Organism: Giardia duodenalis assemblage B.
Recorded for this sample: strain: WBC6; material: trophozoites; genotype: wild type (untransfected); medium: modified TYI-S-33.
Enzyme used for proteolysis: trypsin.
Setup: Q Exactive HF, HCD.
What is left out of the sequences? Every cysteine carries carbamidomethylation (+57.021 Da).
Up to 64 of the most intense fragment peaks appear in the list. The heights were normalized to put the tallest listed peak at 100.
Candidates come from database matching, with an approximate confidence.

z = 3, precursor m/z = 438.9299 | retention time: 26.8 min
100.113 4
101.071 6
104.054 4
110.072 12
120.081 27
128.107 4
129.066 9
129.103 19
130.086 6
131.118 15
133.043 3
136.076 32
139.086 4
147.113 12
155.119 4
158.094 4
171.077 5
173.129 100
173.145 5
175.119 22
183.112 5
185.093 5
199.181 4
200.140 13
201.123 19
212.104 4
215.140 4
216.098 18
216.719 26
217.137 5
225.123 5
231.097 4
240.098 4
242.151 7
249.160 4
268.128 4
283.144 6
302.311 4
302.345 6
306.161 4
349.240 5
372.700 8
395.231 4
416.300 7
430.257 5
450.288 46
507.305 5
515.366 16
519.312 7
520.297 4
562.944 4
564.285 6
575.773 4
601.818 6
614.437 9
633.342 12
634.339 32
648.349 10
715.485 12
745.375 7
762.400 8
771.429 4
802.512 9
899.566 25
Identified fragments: y1 147.113 | y3 416.300 | y4 515.366 | y5 614.437 | y6 715.485 | y7 802.512 | y8 899.566 | y8++ 450.288 | y9++ 507.305 | b2 201.123 | y1-H2O 129.103 | y1-NH3 130.086 | y3-NH3++ 200.140 | y6-H2O++ 349.240 | b2-H2O 183.112 | a2 173.129 | internal-PS 185.093 | internal-NP 212.104 | internal-LT 215.140 | internal-TN 216.098
Sequence: SLTNPSTVVLRK
Certainty: 99%
Also possible: none
PTMs: none
Calculated mass: 1313.7667 Da
Error: +0.9 ppm
Bond coverage: 9 of 11
Measured neutral mass: 1313.768 Da